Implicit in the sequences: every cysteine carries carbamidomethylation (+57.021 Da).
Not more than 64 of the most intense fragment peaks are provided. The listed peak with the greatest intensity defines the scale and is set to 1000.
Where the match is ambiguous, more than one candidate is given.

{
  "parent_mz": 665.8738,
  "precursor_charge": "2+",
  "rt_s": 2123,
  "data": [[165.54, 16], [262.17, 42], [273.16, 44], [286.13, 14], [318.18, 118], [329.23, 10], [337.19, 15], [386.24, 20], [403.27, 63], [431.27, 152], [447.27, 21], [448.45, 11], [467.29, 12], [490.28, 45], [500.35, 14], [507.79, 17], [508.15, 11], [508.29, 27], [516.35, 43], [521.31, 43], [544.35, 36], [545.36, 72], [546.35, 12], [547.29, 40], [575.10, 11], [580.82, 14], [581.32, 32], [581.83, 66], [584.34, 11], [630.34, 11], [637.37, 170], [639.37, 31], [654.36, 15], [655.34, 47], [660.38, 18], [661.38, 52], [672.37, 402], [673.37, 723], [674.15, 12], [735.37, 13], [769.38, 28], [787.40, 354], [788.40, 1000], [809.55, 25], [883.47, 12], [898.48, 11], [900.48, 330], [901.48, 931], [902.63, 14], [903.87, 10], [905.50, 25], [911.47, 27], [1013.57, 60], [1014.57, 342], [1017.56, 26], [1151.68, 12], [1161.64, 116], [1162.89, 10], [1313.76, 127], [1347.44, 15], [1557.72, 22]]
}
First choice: GLFIIDPEGTIR
Estimated confidence: near certain, 99%
Lower-ranked matches: -
Calculated mass: 1329.7293 Da
Precursor error: +2.9 ppm
Explained intensity: 30%
Bonds covered: 6 of 11
Ion assignments: 318.18 b3, 403.27 a4, 431.27 b4, 516.35 a5, 544.35 b5, 580.82 y10²⁺, 637.37 y11²⁺, 654.36 y6-H2O, 655.34 y6-NH3, 672.37 y6, 769.38 y7-H2O, 787.40 y7, 900.48 y8, 1013.57 y9

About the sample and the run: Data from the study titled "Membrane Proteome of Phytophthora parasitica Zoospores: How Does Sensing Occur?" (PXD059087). Species of origin: Phytophthora nicotianae. The sample: material: zoospore flagella membrane fraction; time: zoospore stage; medium: V8 liquid medium, then 2% water agar for 7 days, zoospores released in water; extract: membrane-enriched (Mem-PER), SDS-PAGE gel band in-gel tryptic digest. enzyme=trypsin. Acquisition was done on timsTOF Pro.